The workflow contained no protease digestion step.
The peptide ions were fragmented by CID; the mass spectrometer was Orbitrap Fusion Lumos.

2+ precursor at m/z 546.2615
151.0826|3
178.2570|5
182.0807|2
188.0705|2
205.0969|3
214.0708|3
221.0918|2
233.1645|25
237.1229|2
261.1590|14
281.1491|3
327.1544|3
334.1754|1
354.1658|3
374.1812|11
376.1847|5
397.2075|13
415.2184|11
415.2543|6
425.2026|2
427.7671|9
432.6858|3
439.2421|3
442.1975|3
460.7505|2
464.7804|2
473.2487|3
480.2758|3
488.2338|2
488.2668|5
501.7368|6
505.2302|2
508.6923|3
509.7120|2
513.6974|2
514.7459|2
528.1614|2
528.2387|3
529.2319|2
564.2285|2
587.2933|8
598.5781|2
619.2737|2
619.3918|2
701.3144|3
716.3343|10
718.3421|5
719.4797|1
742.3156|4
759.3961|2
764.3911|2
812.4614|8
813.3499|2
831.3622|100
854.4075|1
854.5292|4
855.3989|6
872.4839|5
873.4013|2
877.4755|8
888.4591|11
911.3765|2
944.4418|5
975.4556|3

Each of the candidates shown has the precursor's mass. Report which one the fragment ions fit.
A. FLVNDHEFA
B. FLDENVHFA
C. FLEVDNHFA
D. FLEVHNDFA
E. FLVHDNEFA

The answer is B. Count the b and y ions that match: 6 for A, 14 for B, 9 for C, 6 for D and 6 for E.

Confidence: 99%
Annotation: a2+ 233.1645; y2+ 237.1229; b2+ 261.1590; y3+ 374.1812; b3+ 376.1847; y4+ 473.2487; b8++ 501.7368; b4+ 505.2302; y5+ 587.2933; b5+ 619.2737; b6-NH3+ 701.3144; y6+ 716.3343; b6+ 718.3421; y7-H2O+ 813.3499; y7+ 831.3622; b7+ 855.3989; y8+ 944.4418